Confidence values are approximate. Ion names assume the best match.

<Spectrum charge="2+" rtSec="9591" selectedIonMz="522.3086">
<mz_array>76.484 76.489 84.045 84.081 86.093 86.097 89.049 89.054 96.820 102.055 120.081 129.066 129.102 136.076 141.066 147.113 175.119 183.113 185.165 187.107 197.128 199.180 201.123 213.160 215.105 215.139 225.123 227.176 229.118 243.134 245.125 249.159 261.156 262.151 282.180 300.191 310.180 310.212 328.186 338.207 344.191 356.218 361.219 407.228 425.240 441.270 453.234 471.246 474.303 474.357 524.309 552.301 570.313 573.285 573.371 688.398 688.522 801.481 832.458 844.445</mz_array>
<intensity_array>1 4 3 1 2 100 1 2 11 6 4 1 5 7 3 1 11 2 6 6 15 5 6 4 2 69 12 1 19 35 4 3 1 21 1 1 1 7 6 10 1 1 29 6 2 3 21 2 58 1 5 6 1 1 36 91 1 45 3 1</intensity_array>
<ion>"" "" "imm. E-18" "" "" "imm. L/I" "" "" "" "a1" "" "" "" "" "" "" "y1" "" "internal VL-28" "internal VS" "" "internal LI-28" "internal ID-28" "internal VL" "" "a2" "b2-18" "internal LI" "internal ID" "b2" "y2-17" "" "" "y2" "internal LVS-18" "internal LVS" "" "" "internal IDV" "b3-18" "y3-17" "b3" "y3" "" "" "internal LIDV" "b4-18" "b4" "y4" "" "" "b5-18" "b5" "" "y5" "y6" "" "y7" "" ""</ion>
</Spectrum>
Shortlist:
- ELIDVLVSR (prob. 99%)
Modified residues: none
Chemical formula: C46H82N12O15
Precursor mass error: +0.4 ppm
Intensity explained: 87%
Neutral mass: 1042.603 Da
Order taken from the database: E1-L2

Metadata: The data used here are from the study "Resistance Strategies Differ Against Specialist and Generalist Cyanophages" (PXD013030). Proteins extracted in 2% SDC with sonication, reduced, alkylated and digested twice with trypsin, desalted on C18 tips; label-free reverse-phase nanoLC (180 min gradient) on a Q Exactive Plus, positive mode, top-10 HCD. Sample details: organism: Synechococcus; treatment: uninfected. The sample was digested using trypsin. Frag. method: HCD.